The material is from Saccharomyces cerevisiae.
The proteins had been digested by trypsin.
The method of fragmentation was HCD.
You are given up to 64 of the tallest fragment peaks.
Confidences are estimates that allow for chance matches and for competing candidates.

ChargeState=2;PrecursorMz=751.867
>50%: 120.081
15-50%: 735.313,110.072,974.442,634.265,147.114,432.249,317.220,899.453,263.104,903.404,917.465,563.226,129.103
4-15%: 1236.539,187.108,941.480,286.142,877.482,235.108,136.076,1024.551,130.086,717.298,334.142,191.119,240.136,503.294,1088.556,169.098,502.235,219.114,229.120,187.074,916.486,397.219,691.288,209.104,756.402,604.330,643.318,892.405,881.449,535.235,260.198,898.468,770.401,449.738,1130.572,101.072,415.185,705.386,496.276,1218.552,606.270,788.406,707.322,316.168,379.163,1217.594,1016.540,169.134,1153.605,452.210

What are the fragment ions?
101.072: immonium Q
120.081: immonium F
129.103: y1-H2O
130.086: y1-NH3
136.076: immonium Y
147.114: y1
187.074: b2
286.142: b3
334.142: int EFG
415.185: b4
496.276: y4
643.318: y5
756.402: y6
877.482: y8-CH4SO
941.480: y8
1024.551: y9-CH4SO
1088.556: y9
1217.594: y10

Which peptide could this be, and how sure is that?
ADVEFGQLM(ox)VSYK, probability 0.99

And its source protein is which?
Ribosome-releasing factor 2, mitochondrial (MEF2, P39677), residues 537 to 549.